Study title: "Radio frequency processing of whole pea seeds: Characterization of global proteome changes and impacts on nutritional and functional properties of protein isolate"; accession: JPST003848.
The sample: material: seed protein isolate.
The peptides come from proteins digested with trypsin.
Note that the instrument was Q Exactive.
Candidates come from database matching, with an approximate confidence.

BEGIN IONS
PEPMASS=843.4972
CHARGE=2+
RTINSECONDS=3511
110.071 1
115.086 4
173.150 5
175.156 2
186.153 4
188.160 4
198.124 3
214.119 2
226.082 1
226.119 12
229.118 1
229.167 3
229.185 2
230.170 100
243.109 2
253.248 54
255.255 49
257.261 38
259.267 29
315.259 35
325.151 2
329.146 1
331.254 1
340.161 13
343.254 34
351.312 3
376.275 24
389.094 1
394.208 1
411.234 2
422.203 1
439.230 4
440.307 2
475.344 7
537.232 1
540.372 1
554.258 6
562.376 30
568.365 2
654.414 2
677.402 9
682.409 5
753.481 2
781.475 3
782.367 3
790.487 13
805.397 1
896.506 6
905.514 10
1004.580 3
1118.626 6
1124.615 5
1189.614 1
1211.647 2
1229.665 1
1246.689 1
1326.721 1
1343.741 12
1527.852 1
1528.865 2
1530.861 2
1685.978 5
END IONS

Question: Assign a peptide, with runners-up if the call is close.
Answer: (+229.16)-LPQNVDLDSVK(+229.16)
How sure: 99%
Other contenders: -

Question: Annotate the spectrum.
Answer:
376.275 → y1+
475.344 → y2+
562.376 → y3+
677.402 → y4+
790.487 → y5+
905.514 → y6+
1004.580 → y7+
1118.626 → y8+
1246.689 → y9+
1343.741 → y10+
343.254 → b1+
440.307 → b2+
568.365 → b3+
682.409 → b4+
781.475 → b5+
896.506 → b6+
1124.615 → b8+
1211.647 → b9+
1229.665 → y9-NH3+
1326.721 → y10-NH3+
315.259 → a1+
540.372 → a3+
654.414 → a4+
753.481 → a5+
1685.978 → p+
329.146 → int(NVD)
340.161 → int(PQN)
439.230 → int(PQNV)
554.258 → int(PQNVD)
230.170 → intact tag